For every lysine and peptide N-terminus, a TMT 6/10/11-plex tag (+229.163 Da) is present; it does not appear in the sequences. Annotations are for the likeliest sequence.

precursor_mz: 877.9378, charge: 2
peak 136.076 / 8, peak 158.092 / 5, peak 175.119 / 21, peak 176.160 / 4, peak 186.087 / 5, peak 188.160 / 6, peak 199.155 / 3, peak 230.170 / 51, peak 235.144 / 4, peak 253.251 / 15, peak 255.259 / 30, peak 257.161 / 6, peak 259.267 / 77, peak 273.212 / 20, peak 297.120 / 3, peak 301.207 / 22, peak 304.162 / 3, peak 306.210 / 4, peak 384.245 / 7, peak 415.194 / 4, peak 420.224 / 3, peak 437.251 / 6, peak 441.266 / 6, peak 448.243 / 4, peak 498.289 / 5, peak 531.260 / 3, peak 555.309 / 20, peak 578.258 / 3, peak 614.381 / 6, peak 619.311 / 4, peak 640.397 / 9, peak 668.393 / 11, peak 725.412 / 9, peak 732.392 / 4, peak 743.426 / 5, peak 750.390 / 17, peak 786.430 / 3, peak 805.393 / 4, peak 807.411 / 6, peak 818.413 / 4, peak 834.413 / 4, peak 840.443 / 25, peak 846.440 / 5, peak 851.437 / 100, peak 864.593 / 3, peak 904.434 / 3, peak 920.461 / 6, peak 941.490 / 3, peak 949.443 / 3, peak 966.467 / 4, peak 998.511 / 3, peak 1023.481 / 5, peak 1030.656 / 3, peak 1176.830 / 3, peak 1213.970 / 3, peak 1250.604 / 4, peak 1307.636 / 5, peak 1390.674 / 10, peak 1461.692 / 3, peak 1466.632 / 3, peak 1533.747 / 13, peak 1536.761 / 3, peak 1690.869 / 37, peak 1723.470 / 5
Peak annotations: {"136.076": "Imm-Y", "158.092": "y1-NH3", "175.119": "y1", "230.170": "tag ion", "257.161": "y2-NH3", "273.212": "a1", "301.207": "b1", "384.245": "b2-CH4SO", "415.194": "internal TGQQ", "420.224": "y3-NH3", "437.251": "y3", "441.266": "b3-CH4SO", "448.243": "b2", "498.289": "b4-CH4SO", "555.309": "b5-CH4SO", "619.311": "b5", "668.393": "b6-CH4SO", "725.412": "b7-CH4SO", "732.392": "b6", "750.390": "y6", "834.413": "y7-NH3", "840.443": "b8-CH4SO", "851.437": "y7", "904.434": "b8", "941.490": "b9-CH4SO", "949.443": "y8-NH3", "966.467": "y8", "998.511": "b10-CH4SO", "1023.481": "y9", "1250.604": "y12", "1307.636": "y13", "1390.674": "y14-CH4SO"}
Match: AM[+15.9949]GGGIGN[+0.9840]TGQQYVR
Conf.: 0.99
PTMs: oxidation on M2 and deamidation on N8
Chemical formula: C70[13C]4H120N21[15N]O25S
Calculated mass: 1753.8620 Da
Bonds covered: 10 of 14
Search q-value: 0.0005
Organism: Pisum sativum
Precursor neutral mass: 1753.861 Da
Order taken from the database: G10-Q12, Y13-V14

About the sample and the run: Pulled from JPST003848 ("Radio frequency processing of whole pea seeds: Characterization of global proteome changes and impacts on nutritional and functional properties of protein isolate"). The sample derives from Lathyrus oleraceus subsp. oleraceus. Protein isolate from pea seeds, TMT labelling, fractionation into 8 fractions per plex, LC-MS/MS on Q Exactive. Conditions of this sample: material: seed protein isolate. Digested with trypsin. The instrument used was Q Exactive.